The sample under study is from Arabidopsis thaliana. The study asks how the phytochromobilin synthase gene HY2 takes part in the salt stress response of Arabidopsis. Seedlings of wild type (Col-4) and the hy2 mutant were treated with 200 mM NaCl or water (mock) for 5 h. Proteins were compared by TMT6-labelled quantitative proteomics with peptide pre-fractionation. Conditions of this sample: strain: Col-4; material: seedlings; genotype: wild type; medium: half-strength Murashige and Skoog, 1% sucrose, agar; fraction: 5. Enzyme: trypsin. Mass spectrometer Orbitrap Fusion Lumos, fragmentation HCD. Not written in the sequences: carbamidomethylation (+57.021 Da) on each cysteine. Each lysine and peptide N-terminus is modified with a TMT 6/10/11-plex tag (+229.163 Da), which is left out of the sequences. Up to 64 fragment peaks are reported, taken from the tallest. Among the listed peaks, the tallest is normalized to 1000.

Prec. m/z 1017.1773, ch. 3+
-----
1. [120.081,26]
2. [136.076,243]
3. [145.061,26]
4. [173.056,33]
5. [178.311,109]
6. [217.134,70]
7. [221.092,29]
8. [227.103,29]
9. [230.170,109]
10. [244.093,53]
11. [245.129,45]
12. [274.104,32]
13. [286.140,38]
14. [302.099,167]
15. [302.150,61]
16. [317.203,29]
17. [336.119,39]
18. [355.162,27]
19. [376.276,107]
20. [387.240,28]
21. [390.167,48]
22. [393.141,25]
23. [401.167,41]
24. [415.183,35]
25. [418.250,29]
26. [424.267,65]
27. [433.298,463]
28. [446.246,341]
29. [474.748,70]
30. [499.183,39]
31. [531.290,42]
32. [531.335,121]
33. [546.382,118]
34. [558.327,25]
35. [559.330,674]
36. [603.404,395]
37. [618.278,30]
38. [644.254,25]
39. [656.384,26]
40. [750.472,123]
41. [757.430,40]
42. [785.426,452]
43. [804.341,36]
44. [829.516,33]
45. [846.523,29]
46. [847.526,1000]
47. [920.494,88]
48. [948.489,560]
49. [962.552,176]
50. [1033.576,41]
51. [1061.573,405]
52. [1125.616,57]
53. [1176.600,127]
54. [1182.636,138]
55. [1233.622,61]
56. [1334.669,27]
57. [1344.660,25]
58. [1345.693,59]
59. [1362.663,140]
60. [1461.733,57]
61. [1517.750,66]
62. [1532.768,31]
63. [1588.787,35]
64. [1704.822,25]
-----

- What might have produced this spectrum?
  SEIPEYLN[Deamidated]GEVAGDYGYDPFGLGK
How sure: very high, 99%

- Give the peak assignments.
  376.276 -> y1, 433.298 -> y2, 546.382 -> y3, 603.404 -> y4, 750.472 -> y5, 847.526 -> y6, 424.267 -> y6++, 962.552 -> y7, 1125.616 -> y8, 1182.636 -> y9, 1345.693 -> y10, 1517.750 -> y12, 1588.787 -> y13, 317.203 -> b1, 446.246 -> b2, 559.330 -> b3, 656.384 -> b4, 785.426 -> b5, 948.489 -> b6, 1061.573 -> b7, 1176.600 -> b8, 1233.622 -> b9, 1362.663 -> b10, 1461.733 -> b11, 1532.768 -> b12, 1704.822 -> b14, 1344.660 -> b10-H2O, 418.250 -> a2, 531.335 -> a3, 757.430 -> a5, 920.494 -> a6, 1033.576 -> a7, 1334.669 -> a10, 145.061 -> int N[Deamidated]G-CO, 173.056 -> int N[Deamidated]G, 217.134 -> int PF-CO, 221.092 -> int YG, 227.103 -> int PE, 244.093 -> int AGD, 245.129 -> int PF, 286.140 -> int LN[Deamidated]G, 302.099 -> int N[Deamidated]GE, 302.150 -> int PFG, 336.119 -> int GDY, 390.167 -> int PEY, 393.141 -> int GDYG, 401.167 -> int N[Deamidated]GEV, 415.183 -> int LN[Deamidated]GE, 499.183 -> int DYGY, 618.278 -> int PEYLN[Deamidated], 120.081 -> immonium F, 136.076 -> immonium Y, 230.170 -> intact tag

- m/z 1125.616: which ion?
  m/z 1125.616 corresponds to y8, i.e. the last 8 residues (YDPFGLGK), charge 1+.

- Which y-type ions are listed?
  y1, y2, y3, y4, y5, y6, y7, y8, y9, y10, y12 and y13.

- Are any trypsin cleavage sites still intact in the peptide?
  No missed sites.

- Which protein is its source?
  Chlorophyll a-b binding protein CP26, chloroplastic (LHCB5, Q9XF89), residues 79 to 102 (not unique: other genes encoding it, 1).